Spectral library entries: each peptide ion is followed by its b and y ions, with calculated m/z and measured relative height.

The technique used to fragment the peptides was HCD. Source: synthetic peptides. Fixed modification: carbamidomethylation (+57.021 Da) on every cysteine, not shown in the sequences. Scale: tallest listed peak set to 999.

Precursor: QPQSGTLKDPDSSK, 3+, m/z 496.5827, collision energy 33
147.113(362) <y1+> / 226.119(169) <b2+> / 234.145(121) <y2+>
267.132(95) <y5++> / 321.177(342) <y3+> / 388.693(144) <y7++>
445.235(76) <y8++> / 524.269(268) <y10++> / 533.257(999) <y5+>
567.786(611) <y11++> / 631.815(196) <y12++> / 648.284(416) <y6+>
671.318(77) <b13++> / 680.341(91) <y13++> / 776.378(206) <y7+>

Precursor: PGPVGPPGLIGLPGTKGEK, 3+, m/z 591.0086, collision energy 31
147.113(219) <y1+> / 155.081(177) <b2+> / 252.134(29) <b3+>
351.203(125) <b4+> / 358.701(517) <y7++> / 408.224(97) <b5+>
415.243(37) <y8++> / 443.753(44) <y9++> / 500.295(38) <y10++>
505.277(53) <b6+> / 562.320(43) <y5+> / 619.341(91) <y6+>
659.351(339) <b8+> / 682.401(205) <y14++> / 716.394(999) <y7+>
772.435(460) <b9+> / 837.483(115) <y18++> / 886.499(321) <y9+>
942.541(327) <b11+> / 999.583(62) <y10+> / 1055.625(61) <b12+>

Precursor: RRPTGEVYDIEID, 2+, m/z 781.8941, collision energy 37
134.045(24) <y1+> / 247.129(31) <y2+> / 313.210(32) <b2+>
349.191(71) <b6++> / 398.725(21) <b7++> / 480.257(35) <b8++>
537.770(999) <b9++> / 594.312(66) <b10++> / 658.833(304) <b11++>
715.375(23) <b12++> / 796.442(17) <b7+> / 959.506(12) <b8+>
1074.533(23) <b9+> / 1316.659(14) <b11+>

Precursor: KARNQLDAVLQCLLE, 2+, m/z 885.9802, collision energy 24
148.060(7) <y1+> / 200.139(8) <b2+> / 261.145(51) <y2+>
356.240(15) <b3+> / 374.229(16) <y3+> / 449.249(4) <b8++>
470.283(8) <b4+> / 498.783(13) <b9++> / 534.259(122) <y4+>
555.325(23) <b10++> / 598.342(15) <b5+> / 619.354(67) <b11++>
662.318(82) <y5+> / 699.370(255) <b12++> / 711.426(44) <b6+>
755.912(698) <b13++> / 775.402(81) <y6+> / 786.414(5) <y13++>
812.454(999) <b14++> / 821.933(23) <y14++> / 826.453(146) <b7+>
874.470(14) <y7+> / 897.490(42) <b8+> / 945.507(52) <y8+>
996.559(127) <b9+> / 1060.534(6) <y9+> / 1109.643(83) <b10+>
1237.701(43) <b11+>

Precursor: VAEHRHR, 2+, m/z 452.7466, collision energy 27
171.113(70) <b2+> / 175.119(999) <y1+> / 303.173(780) <y4++>
312.178(154) <y2+> / 367.694(91) <y5++> / 403.212(157) <y6++>
593.315(179) <b5+> / 730.374(558) <b6+>

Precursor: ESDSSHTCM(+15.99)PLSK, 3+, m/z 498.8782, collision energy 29
147.113(141) <y1+> / 217.082(68) <b2+> / 222.644(196) <y4++>
234.145(432) <y2+> / 296.162(61) <y5++> / 347.229(82) <y3+>
444.282(999) <y4+> / 591.317(91) <y5+> / 639.776(583) <y11++>
683.292(258) <y12++>